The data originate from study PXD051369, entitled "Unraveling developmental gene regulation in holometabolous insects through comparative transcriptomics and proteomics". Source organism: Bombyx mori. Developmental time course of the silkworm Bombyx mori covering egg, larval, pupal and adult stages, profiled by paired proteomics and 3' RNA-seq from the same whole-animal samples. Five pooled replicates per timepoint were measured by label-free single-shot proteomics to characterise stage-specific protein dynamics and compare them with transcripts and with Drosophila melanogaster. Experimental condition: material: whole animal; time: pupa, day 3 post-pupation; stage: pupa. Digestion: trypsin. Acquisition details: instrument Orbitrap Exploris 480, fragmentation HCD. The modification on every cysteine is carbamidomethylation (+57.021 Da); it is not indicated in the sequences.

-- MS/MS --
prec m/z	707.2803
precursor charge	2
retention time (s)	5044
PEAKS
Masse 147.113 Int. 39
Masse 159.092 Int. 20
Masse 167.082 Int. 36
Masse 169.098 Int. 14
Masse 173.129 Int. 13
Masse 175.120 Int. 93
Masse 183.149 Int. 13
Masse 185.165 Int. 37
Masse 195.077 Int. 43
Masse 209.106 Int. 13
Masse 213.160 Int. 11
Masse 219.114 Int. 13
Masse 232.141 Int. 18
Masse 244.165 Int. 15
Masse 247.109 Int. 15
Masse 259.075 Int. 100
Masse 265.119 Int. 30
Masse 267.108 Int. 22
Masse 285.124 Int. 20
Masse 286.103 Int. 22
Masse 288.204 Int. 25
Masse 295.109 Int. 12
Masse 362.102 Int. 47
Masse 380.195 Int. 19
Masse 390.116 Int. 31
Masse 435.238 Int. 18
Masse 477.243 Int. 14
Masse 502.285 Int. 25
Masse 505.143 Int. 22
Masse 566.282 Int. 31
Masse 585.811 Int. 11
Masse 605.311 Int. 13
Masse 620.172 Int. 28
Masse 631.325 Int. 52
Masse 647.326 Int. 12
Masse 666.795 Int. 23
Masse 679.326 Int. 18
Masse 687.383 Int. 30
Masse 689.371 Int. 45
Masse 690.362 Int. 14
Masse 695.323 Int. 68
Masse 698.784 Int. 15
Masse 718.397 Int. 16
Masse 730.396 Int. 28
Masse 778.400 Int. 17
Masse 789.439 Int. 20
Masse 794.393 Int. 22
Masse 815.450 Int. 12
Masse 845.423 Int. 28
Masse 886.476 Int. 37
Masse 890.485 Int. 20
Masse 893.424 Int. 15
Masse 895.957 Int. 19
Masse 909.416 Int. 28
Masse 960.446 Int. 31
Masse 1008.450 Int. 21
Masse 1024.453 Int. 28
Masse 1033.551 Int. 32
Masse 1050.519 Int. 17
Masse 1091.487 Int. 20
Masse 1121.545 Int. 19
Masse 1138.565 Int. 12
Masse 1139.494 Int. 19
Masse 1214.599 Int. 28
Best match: [Gln->pyro-Glu]-QM[Oxidation]MDDVEMM[Oxidation]IR (likely, 75%); alternatively [Gln->pyro-Glu]-QMM[Oxidation]DDVEMM[Oxidation]IR (unlikely, 15%); alternatively [Gln->pyro-Glu]-QM[Oxidation]MDDVEM[Oxidation]MIR (unlikely, 5%)
Measured neutral mass: 1412.546 Da
Fragment ions under the best match: 175.120 y1+; 195.077 b2-CH4SO+; 259.075 b2+; 288.204 y2+; 362.102 MDD internal; 390.116 b3+; 435.238 y3+; 502.285 y4-CH4SO+; 505.143 b4+; 566.282 y4+; 620.172 b5+; 631.325 y5-CH4SO+; 695.323 y5+; 730.396 y6-CH4SO+; 794.393 y6+; 845.423 y7-CH4SO+; 909.416 y7+; 960.446 y8-CH4SO+; 1024.453 y8+; 1091.487 y9-CH4SO+